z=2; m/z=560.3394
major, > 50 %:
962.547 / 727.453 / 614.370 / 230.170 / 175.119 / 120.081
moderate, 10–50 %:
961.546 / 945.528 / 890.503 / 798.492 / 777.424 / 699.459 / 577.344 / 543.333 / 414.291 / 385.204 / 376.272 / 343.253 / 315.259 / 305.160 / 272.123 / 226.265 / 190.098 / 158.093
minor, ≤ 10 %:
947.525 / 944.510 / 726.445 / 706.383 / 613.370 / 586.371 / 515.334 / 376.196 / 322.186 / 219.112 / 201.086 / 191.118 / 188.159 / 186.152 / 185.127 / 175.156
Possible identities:
  [TMT6plex]-LAEALAFR: very high, 99%
PTMs: a TMT 6/10/11-plex tag on the N-terminus
Elemental formula: C49[13C]4H87N12[15N]O13
Protein: Integrator complex subunit 1 (INTS1, Q8N201)
Residues: 1504-1511
Taxon: Homo sapiens
Measured neutral mass: 1118.664 Da
Marked peaks: 175.119 y1, 230.170 whole tag, 614.370 b4, 727.453 b5, 120.081 imm(F), 543.333 b3, 777.424 y7, 798.492 b6, 577.344 y5, 305.160 y2-NH3, 158.093 y1-NH3, 315.259 a1, 343.253 b1, 414.291 b2, 272.123 int AEA, 385.204 int AEAL, 699.459 a5, 515.334 a3, 201.086 int AE, 191.118 int AF-CO, 376.196 y3-NH3, 322.186 y2, 586.371 a4, 706.383 y6, 219.112 int AF, 185.127 int AL

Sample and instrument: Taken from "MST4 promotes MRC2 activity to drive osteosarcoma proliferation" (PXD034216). The sample was prepared from Homo sapiens. Sample conditions: strain: SaOS-2; material: osteosarcoma cells; tmt mix: MST4 overexpression and empty vector control, three replicates each. For digestion, trypsin was used. For these measurements the instrument was Orbitrap Fusion and fragmentation was done by HCD.